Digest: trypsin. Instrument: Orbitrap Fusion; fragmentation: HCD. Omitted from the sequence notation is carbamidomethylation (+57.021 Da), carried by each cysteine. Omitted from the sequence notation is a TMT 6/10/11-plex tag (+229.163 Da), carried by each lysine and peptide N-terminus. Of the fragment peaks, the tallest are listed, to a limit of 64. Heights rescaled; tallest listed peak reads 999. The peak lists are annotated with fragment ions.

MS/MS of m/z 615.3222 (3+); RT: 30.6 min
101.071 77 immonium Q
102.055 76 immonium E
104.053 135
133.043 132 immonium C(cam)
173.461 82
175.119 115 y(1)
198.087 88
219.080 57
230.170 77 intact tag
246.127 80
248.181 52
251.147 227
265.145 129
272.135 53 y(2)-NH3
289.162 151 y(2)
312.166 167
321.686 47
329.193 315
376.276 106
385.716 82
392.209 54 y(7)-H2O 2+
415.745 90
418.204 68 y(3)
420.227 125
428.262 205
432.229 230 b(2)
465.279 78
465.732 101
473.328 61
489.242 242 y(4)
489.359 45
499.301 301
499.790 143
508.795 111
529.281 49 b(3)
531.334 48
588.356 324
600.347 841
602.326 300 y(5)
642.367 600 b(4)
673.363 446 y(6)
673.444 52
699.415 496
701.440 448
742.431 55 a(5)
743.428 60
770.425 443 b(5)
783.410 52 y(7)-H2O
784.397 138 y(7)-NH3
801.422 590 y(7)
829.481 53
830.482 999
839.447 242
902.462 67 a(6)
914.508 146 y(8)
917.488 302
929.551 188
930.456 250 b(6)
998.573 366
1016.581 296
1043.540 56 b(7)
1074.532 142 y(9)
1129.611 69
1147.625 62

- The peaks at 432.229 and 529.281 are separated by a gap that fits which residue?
  The spacing comes out at 97.052. That corresponds to proline (P), residue mass 97.053.

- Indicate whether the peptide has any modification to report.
  No, there is none to report.

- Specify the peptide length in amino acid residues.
  It contains 14 residues.

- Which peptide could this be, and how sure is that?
  DSPIQCIQAIAENR
Confidence: confident
Probable second peptide in the scan: TLSGLEVSMVTAVPGR (3+), giving 329.193 is y(3); 428.262 is y(4); 499.301 is y(5); 531.334 is b(3); 588.356 is b(4); 600.347 is y(6); 699.415 is y(7); 701.440 is b(5); 830.482 is b(6); 917.488 is y(9); 929.551 is b(7); 1016.581 is b(8); 1147.625 is b(9)